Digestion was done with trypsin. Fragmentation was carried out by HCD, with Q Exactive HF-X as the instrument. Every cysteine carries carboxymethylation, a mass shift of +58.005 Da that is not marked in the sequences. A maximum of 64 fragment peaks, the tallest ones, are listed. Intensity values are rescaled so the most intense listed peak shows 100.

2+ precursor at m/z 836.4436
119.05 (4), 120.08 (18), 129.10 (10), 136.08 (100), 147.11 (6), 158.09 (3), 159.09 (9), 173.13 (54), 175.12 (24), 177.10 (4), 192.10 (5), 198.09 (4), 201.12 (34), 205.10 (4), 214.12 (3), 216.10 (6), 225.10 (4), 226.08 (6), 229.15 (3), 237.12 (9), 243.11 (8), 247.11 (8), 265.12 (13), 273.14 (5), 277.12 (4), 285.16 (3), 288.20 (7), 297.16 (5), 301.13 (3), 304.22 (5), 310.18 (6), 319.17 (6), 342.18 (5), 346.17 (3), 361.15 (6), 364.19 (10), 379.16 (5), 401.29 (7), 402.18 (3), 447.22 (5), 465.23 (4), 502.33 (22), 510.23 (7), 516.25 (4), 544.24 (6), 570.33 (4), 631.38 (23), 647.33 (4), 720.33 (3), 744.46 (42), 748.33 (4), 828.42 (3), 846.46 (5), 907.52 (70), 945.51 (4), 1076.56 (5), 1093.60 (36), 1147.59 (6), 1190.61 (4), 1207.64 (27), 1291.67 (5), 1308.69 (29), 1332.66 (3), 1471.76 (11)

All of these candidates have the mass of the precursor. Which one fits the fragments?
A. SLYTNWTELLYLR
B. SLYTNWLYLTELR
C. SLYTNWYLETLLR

C fits best.

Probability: 0.99
Ions assigned:
- immonium Y, 136.08
- y7+, 907.52
- a2+, 173.13
- y6+, 744.46
- y8+, 1093.60
- b2+, 201.12
- y10+, 1308.69
- y9+, 1207.64
- y1+, 175.12
- y5+, 631.38
- y4+, 502.33
- internal-YT, 265.12
- y11+, 1471.76
- b3+, 364.19
- immonium W, 159.09
- internal-YT-CO, 237.12
- internal-YT-H2O, 247.11
- y2+, 288.20
- y3+, 401.29
- internal-YTN-H2O, 361.15
- internal-TN, 216.10
- internal-YTN, 379.16
- y10-NH3+, 1291.67
- b4-H2O+, 447.22
- internal-NW-CO, 273.14
- internal-TN-H2O, 198.09
- y9-NH3+, 1190.61
- b6-NH3+, 748.33
- b4+, 465.23
- b3-H2O+, 346.17
- y1-NH3+, 158.09
- internal-NW, 301.13
- internal-TNW, 402.18